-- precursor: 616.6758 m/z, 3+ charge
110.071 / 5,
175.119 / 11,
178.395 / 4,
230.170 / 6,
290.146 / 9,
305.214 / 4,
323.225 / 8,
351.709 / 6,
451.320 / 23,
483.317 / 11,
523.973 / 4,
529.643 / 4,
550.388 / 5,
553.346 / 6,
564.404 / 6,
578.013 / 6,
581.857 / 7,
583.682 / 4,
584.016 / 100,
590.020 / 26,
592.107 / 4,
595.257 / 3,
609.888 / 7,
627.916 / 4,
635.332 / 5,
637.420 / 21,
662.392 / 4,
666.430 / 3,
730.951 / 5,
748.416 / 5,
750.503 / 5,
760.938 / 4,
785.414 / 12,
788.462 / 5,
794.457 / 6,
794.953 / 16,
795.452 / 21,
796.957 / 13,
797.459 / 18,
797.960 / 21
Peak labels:
584.016 p-H3PO4+++
785.414 y7-H3PO4
175.119 y1
483.317 b3++
290.146 y2
609.888 b6-H3PO4++
553.346 b5-H3PO4++
788.462 b9-H3PO4++
730.951 b8-H3PO4++
305.214 tag ion
666.430 b7-H3PO4++
Best match: [TMTpro]-K[TMTpro]LDAS[Phospho]ILEDR
Reliability: 99%
Modifications: a TMTpro tag on the N-terminus, a TMTpro tag on K1 and phosphorylation on S5
Precursor mass error: +0.3 ppm
Explained intensity: 40%
Protein match: Zinc finger protein ubi-d4 (DPF2, Q92785)
Order not fixed by the main ion series: K1-D3, A4-E8

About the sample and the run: Species of origin: Homo sapiens. Experimental condition: extract: phosphopeptide enrichment (Fe-NTA). The peptides come from proteins digested with trypsin. For these measurements the instrument was Orbitrap Fusion Lumos and fragmentation was done by HCD.